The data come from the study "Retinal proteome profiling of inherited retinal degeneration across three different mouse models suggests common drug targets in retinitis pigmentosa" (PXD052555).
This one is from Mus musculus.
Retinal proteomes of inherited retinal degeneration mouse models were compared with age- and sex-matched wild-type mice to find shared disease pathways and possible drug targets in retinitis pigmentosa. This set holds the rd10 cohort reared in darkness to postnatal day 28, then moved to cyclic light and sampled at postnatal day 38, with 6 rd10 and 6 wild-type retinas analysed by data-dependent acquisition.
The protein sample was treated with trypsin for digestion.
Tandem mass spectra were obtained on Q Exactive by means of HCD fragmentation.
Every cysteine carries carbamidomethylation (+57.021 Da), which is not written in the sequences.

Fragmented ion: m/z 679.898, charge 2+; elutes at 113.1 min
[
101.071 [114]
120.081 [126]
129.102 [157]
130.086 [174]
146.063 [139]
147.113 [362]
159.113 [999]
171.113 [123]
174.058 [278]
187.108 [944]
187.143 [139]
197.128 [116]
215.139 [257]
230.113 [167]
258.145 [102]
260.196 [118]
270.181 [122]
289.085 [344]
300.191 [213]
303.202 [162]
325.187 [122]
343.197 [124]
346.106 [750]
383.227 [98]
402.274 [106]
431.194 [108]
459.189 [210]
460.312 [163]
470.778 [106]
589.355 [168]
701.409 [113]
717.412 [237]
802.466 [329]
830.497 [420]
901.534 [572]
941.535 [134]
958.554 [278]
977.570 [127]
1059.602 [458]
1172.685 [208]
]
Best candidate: SVLTQLQESLLK (almost certain, 99%)
Modified residues: none
Theoretical neutral mass: 1357.7817 Da
Share of listed intensity explained: 63%
Backbone bonds with an ion: 9 of 11
Precursor neutral mass: 1357.781 Da
Peptide ends: one end was not made by the enzyme
Annotated peaks:
| m/z | ion |
|---|---|
| 147.113 | y1 |
| 260.196 | y2 |
| 460.312 | y4 |
| 589.355 | y5 |
| 717.412 | y6 |
| 830.497 | y7 |
| 958.554 | y8 |
| 1059.602 | y9 |
| 1172.685 | y10 |
| 187.108 | b2 |
| 300.191 | b3 |
| 129.102 | y1-18 |
| 130.086 | y1-17 |
| 941.535 | y8-17 |
| 470.778 | y8-18^2+ |
| 383.227 | b4-18 |
| 159.113 | a2 |
| 187.143 | int. LT-28 |
| 197.128 | int. LT-18 |
| 215.139 | int. LT |
| 230.113 | int. TQ |
| 325.187 | int. LTQ-18 |
| 343.197 | int. LTQ |
| 101.071 | Imm-Q |